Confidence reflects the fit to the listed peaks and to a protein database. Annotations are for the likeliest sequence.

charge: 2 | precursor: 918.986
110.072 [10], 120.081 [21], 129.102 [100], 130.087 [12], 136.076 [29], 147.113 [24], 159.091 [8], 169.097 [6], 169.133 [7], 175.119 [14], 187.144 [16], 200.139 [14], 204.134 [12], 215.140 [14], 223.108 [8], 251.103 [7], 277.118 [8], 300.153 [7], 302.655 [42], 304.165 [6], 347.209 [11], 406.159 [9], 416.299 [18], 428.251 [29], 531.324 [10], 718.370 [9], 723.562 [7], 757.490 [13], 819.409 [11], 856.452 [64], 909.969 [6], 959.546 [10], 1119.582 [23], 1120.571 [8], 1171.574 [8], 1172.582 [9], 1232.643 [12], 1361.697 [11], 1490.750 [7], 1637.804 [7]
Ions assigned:
mz,ion
147.113,y1 +K
416.299,y3 +RL
531.324,y4 +D
757.490,y6 +LI
959.546,y8 +SD
1119.582,y9 +C(+57.02)
1232.643,y10 +L
1361.697,y11 +E
1490.750,y12 +E
1637.804,y13 +F
819.409,y13²⁺
200.139,b2 +AK
347.209,b3 +F
718.370,b6 +EEL
129.102,y1-H2O
130.087,y1-NH3
428.251,y7-NH3²⁺
909.969,parent-H2O²⁺
406.159,int. FEE
120.081,imm. F
ID: AKFEELC(+57.02)SDLIDRLK (99%)
Calculated monoisotopic mass: 1835.9451 Da
Cleavages seen: 10 of 14
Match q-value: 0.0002
Protein: Uncharacterized protein (LOC100842588, I1ITD0)
Protein's organism: Brachypodium distachyon
Precursor neutral mass: 1835.957 Da

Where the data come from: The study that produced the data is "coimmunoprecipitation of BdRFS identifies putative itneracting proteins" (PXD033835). Taxonomy: Brachypodium distachyon. The sample: material: leaf; health: healthy; extract: co-immunoprecipitation eluate, in-gel trypsin digest. Peptides were generated by digestion with trypsin. Fragmentation: HCD; instrument: Q Exactive HF.